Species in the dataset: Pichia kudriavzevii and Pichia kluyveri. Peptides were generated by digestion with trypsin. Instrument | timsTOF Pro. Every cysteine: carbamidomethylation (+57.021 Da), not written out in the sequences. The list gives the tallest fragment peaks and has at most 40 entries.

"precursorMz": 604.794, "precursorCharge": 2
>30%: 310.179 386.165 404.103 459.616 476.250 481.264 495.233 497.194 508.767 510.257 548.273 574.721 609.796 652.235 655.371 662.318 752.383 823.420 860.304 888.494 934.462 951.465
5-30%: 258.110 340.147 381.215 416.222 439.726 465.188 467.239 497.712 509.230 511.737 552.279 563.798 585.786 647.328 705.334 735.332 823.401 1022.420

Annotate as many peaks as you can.
b3 258.11
y2 310.18
y3 381.22
b4 386.17
y8-H2O^2+ 467.24
y8^2+ 476.25
y4 510.26
y6 752.38
y7 823.42
y8-NH3 934.46
y8 951.47

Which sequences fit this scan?
ADAQAEIEAYK
Est. probability: 99%
Alternatives: n/a

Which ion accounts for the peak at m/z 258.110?
You are looking at b3 at m/z 258.110, which corresponds to the first 3 residues (ADA), charge 1+.

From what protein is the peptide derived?
V-type proton ATPase subunit G (DAPK24_033430, A0AAV5R7G1, Pichia kluyveri), residues 34 to 44.

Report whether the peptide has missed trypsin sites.
None.

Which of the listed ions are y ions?
y2, y3, y4, y6, y7 and y8.